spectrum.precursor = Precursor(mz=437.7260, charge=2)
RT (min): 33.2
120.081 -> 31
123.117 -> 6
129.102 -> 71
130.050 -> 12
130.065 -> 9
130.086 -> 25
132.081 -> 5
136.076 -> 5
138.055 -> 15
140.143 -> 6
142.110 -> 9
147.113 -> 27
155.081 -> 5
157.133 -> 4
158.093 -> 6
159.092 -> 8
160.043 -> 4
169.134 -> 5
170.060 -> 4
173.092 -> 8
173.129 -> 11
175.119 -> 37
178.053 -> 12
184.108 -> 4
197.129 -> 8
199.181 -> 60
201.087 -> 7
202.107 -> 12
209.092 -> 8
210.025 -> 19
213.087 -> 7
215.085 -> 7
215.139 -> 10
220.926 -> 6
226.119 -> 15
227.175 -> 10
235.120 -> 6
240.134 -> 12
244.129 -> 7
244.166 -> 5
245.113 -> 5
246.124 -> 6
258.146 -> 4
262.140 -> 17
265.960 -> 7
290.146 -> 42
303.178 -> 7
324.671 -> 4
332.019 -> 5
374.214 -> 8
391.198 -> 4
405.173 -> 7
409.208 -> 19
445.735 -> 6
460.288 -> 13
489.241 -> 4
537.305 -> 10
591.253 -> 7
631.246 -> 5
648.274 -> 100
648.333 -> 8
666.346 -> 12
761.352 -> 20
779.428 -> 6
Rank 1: LLGWDDR - confident
Modified residues: none
Formula: C39H59N11O12
Calculated mass: 873.4345 Da
Explained intensity: 35%
Cleavages seen: 6 of 6
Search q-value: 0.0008
Source protein: Protein THEM6 (THEM6, Q8WUY1)
Protein positions: 123-129
Observed mass: 873.437 Da
Order not shown by the fragments: none
Annotated peaks:
mz,ion
158.093,y(1)-NH3
159.092,imm. W
175.119,y(1)
199.181,a(2)
227.175,b(2)
290.146,y(2)
405.173,y(3)
591.253,y(4)
631.246,y(5)-NH3
648.274,y(5)
761.352,y(6)

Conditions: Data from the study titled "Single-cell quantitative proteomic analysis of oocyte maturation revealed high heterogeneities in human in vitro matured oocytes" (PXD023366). Sample organism: Homo sapiens. Sample details: material: oocyte (single cell); time: germinal vesicle stage; treatment: none (immature). The protein sample was treated with trypsin for digestion. Measured on Q Exactive HF (HCD).